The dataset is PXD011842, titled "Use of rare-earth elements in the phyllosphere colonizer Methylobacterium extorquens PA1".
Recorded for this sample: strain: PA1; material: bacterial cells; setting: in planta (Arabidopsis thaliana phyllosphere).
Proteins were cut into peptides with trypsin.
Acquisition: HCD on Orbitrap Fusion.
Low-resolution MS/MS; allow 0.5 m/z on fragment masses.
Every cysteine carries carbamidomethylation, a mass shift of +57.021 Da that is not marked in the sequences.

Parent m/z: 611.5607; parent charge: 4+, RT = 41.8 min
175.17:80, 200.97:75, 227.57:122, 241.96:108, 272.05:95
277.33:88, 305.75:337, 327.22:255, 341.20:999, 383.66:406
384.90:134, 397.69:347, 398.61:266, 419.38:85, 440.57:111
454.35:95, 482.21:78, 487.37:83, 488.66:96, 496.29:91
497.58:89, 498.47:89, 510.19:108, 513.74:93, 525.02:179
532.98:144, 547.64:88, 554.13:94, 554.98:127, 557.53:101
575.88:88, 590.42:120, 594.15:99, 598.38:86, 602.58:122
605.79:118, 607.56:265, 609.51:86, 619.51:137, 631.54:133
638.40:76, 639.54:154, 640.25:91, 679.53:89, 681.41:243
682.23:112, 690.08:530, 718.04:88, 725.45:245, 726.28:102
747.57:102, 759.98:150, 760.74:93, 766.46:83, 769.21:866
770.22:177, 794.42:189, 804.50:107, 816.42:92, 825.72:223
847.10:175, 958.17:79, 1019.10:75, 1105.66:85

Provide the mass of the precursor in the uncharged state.
Result 2442.214 Da; calc: (m/z − 1.00728) × 4.

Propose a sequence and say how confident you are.
RMGHAGAIISATGDSAAEKAEIMR
Reliability: high, 99%
Also possible: none

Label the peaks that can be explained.
175.17	y1+
241.96	b4++
277.33	b5++
305.75	b6++
327.22	b3-H2O+
341.20	b7++
397.69	b8++
419.38	y3+
482.21	b4+
619.51	y5+
639.54	y12++
681.41	b7+
682.23	b7+ 13C
690.08	y13++
725.45	y14++
747.57	y6+
769.21	y15++
794.42	b8+
825.72	y16++
1105.66	y10+

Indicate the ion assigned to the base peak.
m/z 341.20: b7++, the first 7 residues (RMGHAGA), charge 2+.

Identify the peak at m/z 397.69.
The peak at m/z 397.69 is assigned to b8++, which represents the first 8 residues (RMGHAGAI), charge 2+.